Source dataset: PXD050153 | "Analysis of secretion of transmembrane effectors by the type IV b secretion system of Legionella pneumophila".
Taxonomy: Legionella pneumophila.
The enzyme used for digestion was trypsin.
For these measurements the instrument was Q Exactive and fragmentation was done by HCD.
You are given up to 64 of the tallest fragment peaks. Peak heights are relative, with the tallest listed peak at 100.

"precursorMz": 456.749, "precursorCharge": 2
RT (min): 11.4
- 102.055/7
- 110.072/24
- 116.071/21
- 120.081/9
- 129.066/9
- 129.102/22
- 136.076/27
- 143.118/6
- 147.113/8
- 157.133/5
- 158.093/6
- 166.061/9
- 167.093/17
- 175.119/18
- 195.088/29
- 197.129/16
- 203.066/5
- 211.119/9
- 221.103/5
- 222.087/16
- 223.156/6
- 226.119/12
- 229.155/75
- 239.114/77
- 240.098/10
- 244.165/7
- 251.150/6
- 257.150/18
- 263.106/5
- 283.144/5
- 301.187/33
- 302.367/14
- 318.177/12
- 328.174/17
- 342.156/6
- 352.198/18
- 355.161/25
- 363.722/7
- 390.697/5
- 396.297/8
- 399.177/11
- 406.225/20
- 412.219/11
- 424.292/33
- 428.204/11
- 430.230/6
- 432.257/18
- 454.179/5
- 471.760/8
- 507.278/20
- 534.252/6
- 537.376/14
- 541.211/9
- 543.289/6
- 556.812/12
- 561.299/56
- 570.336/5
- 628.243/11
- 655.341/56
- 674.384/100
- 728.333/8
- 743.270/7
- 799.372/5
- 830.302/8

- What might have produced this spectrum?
  THIEISGR
Confidence: high, 99%

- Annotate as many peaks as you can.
  102.055 Imm-E, 110.072 Imm-H, 158.093 y1-NH3, 175.119 y1, 211.119 a2, 221.103 b2-H2O, 239.114 b2, 352.198 b3, 406.225 y7++, 432.257 y4, 543.289 y5-H2O, 561.299 y5, 674.384 y6

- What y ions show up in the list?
  y1, y4, y5, y6 and y7.

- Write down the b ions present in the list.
  b2 and b3.